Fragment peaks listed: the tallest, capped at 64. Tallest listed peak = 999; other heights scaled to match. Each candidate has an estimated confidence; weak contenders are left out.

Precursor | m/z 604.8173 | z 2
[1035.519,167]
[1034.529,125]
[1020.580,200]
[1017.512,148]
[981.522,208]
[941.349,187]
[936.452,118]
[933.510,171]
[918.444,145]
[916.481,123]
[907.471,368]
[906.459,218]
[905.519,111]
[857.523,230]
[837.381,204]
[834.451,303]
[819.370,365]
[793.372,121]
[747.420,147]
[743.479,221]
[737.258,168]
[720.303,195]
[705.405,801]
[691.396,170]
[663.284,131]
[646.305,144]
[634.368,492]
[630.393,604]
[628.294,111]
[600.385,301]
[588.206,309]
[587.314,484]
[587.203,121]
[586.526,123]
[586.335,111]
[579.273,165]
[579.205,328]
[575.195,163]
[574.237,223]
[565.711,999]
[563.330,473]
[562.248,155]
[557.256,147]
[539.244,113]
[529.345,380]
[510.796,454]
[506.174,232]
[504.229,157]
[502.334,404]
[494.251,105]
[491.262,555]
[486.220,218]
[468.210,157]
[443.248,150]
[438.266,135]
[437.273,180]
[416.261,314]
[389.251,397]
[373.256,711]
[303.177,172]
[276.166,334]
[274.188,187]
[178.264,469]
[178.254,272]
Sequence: SSESIAAFIQR (near certain, 99%)
Precursor error: +0.3 ppm
Bond coverage: 6 of 10
Source protein: Large proline-rich protein BAG6 (BAG6, P46379)
Position in protein: 722-732
Organism: Homo sapiens
Measured neutral mass: 1207.620 Da
Matched peaks:
mz,ion
303.18,y2
416.26,y3
563.33,y4
634.37,y5
705.41,y6
905.52,y8
504.23,b5
646.31,b7
793.37,b8
906.46,b9
486.22,b5-H2O
557.26,b6-H2O
628.29,b7-H2O
Looks chimeric with: EVFSM[Oxidation]AGVVVR (2+), giving y2 274.19, y3 373.26, y5 529.35, y6 600.39, y7 747.42, y8 834.45, b8 837.38, b9 936.45, y9 981.52, b10 1035.52

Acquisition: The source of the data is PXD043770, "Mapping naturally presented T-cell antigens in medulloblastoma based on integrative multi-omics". Sample origin: Homo sapiens. Recorded for this sample: material: brain tumor tissue; clinical group: medulloblastoma; extract: HLA class I immunoprecipitation (W6/32). Note that the peptides were measured with no protease digestion. Acquisition: CID on Orbitrap Fusion Lumos.